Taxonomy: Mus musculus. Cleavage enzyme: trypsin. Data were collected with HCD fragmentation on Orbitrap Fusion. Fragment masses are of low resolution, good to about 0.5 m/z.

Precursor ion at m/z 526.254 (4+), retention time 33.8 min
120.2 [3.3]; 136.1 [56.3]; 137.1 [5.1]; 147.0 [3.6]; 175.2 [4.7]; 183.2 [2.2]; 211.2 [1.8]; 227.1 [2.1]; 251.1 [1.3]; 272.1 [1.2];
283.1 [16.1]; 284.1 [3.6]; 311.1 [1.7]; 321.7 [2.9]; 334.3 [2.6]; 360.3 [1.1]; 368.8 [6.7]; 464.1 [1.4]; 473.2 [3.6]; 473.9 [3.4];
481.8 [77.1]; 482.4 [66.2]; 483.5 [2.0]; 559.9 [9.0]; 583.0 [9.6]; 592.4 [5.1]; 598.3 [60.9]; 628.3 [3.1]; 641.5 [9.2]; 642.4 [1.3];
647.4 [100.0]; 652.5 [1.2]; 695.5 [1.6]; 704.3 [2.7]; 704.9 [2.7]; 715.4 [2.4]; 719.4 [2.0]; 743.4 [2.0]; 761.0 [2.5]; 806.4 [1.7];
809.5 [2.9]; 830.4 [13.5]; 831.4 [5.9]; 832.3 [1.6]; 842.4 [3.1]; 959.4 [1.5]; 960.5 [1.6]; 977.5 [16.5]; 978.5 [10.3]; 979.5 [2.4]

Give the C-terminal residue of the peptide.
R, that is, arginine.

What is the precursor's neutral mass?
2100.987 Da, calculated as (m/z − 1.00728) × 4.

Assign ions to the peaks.
175.2 y1+, 368.8 y5++, 481.8 y7++, 583.0 y9++, 647.4 y10++, 704.3 y11++, 761.0 y12++, 559.9 y13+++, 598.3 y14+++, 809.5 b6+, 719.4 y5-NH3+, 283.1 a2+, 641.5 y15-NH3+++ or y15-H2O+++, 830.4 y13-NH3++ or y13-H2O++, 120.2 Imm-F, 136.1 Imm-Y

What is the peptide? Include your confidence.
YFDRINESDPEYLRER [confident, 99%]

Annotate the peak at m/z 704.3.
The signal at m/z 704.3 is annotated y11++: the last 11 residues (NESDPEYLRER), charge 2+.

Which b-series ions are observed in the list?
b6.

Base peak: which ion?
The m/z 647.4 peak is y10++, meaning the last 10 residues (ESDPEYLRER), charge 2+.

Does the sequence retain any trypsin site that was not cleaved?
The peptide has 2, after R4 and R14.